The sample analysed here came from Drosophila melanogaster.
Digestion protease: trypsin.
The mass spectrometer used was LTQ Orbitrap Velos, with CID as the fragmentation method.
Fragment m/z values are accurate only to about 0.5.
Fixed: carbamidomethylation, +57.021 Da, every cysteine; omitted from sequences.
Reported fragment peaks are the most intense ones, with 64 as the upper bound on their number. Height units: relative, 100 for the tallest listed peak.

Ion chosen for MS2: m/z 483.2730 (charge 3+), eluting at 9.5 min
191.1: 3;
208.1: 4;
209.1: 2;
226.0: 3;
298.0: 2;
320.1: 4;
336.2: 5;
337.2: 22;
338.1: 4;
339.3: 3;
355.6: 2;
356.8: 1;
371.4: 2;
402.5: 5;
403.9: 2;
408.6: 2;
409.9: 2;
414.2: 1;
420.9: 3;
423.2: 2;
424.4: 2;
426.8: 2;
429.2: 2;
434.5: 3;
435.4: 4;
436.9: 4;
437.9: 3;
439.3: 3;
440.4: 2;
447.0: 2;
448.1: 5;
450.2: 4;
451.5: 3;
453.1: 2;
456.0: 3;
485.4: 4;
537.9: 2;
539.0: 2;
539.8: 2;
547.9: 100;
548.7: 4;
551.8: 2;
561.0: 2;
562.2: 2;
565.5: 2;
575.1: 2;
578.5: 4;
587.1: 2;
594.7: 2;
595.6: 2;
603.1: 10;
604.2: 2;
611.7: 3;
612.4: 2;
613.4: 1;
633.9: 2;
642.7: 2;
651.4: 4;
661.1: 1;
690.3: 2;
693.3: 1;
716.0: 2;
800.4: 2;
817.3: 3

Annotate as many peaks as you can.
y4+ (485.4), y7++ +QQK (435.4), y9++ +PQ (547.9), b4+ (451.5), y10-H2O++ (603.1), b2-H2O+ (208.1), b3-H2O+ (336.2), b3-NH3+ (337.2)

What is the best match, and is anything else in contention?
QPQPQQQKPLQK (confidence 99%)

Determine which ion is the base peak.
At m/z 547.9: y9++, corresponding to the last 9 residues (PQQQKPLQK), charge 2+.

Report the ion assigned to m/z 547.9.
The ion y9++ gives the peak at m/z 547.9; it corresponds to the last 9 residues (PQQQKPLQK), charge 2+.

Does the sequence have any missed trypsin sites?
Zero missed sites.

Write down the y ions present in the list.
y4, y7 and y9.